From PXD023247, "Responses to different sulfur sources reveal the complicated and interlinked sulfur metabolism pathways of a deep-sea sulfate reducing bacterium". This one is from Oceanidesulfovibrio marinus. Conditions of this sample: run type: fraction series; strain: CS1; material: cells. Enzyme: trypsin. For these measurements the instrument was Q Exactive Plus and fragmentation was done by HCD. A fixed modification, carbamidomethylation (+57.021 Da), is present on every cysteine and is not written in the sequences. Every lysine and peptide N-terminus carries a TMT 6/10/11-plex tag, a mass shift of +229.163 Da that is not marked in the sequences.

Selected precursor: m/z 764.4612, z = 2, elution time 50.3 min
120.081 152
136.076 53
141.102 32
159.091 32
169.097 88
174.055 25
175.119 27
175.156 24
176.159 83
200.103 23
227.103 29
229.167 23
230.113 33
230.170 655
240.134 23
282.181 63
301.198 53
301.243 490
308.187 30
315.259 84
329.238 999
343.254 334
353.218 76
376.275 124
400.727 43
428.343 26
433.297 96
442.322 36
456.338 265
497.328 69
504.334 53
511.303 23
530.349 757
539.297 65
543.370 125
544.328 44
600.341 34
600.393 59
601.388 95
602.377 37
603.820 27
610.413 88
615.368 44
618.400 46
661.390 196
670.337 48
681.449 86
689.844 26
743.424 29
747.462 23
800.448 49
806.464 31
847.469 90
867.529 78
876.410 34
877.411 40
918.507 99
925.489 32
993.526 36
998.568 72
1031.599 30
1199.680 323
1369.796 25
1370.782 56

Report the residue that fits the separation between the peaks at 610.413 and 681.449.
With a residue mass of 71.037, alanine (A) matches the gap of 71.036.

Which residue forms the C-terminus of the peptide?
K = lysine.

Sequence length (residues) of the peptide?
Number of residues: 10.

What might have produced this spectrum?
VPAIAWMPGK (99%)

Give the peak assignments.
329.238 is b1+, 530.349 is y3+, 230.170 is intact tag, 301.243 is a1+, 1199.680 is y9+, 661.390 is y4+, 376.275 is y1+, 918.507 is y6+, 433.297 is y2+, 847.469 is y5+, 169.097 is internal PA, 610.413 is b4+, 681.449 is b5+, 867.529 is b6+, 353.218 is internal PAIA, 998.568 is b7+, 497.328 is b3+, 539.297 is internal PAIAW, 282.181 is internal PAI, 670.337 is internal PAIAWM, 600.341 is y9++, 159.091 is imm(W), 141.102 is internal PA-CO, 1031.599 is y7+

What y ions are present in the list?
y1, y2, y3, y4, y5, y6, y7 and y9.